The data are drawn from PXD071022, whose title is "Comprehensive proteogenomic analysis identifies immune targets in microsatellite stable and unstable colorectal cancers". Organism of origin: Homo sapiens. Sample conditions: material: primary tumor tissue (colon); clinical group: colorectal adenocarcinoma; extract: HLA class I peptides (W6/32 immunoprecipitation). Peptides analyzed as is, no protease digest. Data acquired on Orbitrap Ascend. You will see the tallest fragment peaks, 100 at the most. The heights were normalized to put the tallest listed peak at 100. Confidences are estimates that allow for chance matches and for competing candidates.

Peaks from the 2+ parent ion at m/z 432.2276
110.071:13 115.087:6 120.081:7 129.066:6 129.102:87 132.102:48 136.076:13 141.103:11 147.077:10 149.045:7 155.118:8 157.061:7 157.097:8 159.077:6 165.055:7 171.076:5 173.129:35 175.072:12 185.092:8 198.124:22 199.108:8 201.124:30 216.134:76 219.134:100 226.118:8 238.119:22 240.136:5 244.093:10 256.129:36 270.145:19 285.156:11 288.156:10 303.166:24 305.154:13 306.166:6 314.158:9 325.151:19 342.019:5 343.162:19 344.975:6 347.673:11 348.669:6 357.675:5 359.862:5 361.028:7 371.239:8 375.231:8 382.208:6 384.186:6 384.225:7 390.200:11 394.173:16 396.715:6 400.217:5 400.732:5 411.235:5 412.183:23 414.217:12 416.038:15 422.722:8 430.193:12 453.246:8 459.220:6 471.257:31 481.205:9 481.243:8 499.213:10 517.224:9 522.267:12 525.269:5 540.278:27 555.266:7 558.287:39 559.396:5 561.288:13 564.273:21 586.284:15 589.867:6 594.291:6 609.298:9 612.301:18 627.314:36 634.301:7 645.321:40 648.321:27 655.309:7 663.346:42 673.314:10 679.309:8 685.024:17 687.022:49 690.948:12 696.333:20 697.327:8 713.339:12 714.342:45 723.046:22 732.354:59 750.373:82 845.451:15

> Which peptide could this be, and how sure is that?
SKSPASSSL (prob. 99%)

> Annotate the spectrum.
y1 +L: 132.102
y2 +S: 219.134
y3 +S: 306.166
y6 +PAS: 561.288
y7 +S: 648.321
b2 +SK: 216.134
b3 +S: 303.166
b4 +P: 400.217
b5 +A: 471.257
b6 +S: 558.287
b7 +S: 645.321
b8 +S: 732.354
y2-H2O: 201.124
y3-H2O: 288.156
b2-H2O: 198.124
b2-NH3: 199.108
b3-H2O: 285.156
b4-H2O: 382.208
b5-H2O: 453.246
b6-H2O: 540.278
b7-H2O: 627.314
b7-H2O^2: 314.158
b8-H2O: 714.342
b8-H2O^2: 357.675
int. SPA-H2O: 238.119
int. SPA: 256.129
int. SPAS: 343.162
int. KSPA: 384.225
int. PASSS: 430.193

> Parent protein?
Tensin-1 (TNS1, Q9HBL0), residues 936 to 944.